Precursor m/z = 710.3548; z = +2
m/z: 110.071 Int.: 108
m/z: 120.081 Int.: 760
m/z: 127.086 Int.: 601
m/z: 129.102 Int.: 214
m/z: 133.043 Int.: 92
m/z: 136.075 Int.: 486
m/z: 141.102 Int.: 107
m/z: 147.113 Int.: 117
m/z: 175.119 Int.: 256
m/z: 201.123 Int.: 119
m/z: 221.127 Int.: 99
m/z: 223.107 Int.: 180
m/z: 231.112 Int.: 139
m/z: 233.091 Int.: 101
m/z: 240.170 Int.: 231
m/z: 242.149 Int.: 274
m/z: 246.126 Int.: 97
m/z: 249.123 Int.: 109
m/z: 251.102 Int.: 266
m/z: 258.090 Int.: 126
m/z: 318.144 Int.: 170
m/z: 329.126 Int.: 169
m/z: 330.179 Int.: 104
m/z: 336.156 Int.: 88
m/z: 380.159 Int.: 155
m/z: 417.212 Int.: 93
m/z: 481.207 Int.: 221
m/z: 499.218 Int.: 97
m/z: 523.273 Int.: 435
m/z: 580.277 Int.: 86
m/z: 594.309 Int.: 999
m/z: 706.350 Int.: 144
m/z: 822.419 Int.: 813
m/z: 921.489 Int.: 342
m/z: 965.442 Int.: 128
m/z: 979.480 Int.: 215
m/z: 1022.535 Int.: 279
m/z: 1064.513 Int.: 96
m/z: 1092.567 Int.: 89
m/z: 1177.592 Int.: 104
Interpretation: YSFTVIDAPGH[+57.0215]R
Match confidence: 70%
Other contenders: none close
Neutral mass: 1418.695 Da
Assigned peaks: 175.119 [y1] | 523.273 [y4] | 594.309 [y5] | 822.419 [y7] | 921.489 [y8] | 1022.535 [y9] | 251.102 [b2] | 499.218 [b4] | 233.091 [b2-H2O] | 380.159 [b3-H2O] | 481.207 [b4-H2O] | 580.277 [b5-H2O] | 223.107 [a2] | 201.123 [int(TV)] | 221.127 [int(FT-CO)] | 231.112 [int(FT-H2O)] | 249.123 [int(FT)] | 318.144 [int(SFT-H2O)] | 336.156 [int(SFT)] | 110.071 [imm(H)] | 120.081 [imm(F)] | 136.075 [imm(Y)]

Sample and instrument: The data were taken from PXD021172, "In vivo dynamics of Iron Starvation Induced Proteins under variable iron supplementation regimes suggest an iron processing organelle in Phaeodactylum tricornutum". Sample source (organism): Phaeodactylum tricornutum. enzyme=trypsin. MS/MS acquired on Q Exactive Plus.